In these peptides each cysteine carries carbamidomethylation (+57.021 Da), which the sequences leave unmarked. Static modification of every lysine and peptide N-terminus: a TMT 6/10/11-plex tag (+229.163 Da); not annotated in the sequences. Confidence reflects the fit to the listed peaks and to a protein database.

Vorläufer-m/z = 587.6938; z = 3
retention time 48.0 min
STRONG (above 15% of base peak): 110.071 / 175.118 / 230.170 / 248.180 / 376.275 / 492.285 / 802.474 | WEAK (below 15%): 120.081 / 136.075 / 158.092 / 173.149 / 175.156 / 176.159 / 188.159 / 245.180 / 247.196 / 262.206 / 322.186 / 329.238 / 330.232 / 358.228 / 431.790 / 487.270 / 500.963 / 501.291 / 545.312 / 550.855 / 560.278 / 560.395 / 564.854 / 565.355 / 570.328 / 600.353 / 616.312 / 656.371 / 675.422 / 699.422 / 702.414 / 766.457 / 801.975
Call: QEIVAEKEK
Reliability: 99%
Close rivals: none in contention
Modified residues: only the fixed ones; Calculated monoisotopic mass: 1760.0652 Da; Cleavages seen: 6 of 8; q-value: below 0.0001; Protein's organism: Mus musculus; Measured neutral mass: 1760.060 Da; Order not fixed by the main ion series: A5-E6, K7-E8
Peak assignments: whole tag = 230.170, a1 = 330.232, b1 = 358.228, y1 = 376.275, y3(2+) = 431.790, b2 = 487.270, b3 = 600.353, b4 = 699.422

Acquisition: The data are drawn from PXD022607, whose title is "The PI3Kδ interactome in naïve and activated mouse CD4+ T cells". The sample comes from Mus musculus. Recorded for this sample: material: CD4+ T cell blasts; extract: streptavidin affinity purification; mixed: p110δ-AviTag vs control pull-down, unstimulated vs TCR-stimulated. For digestion, trypsin was used. Acquired on Q Exactive Plus with HCD.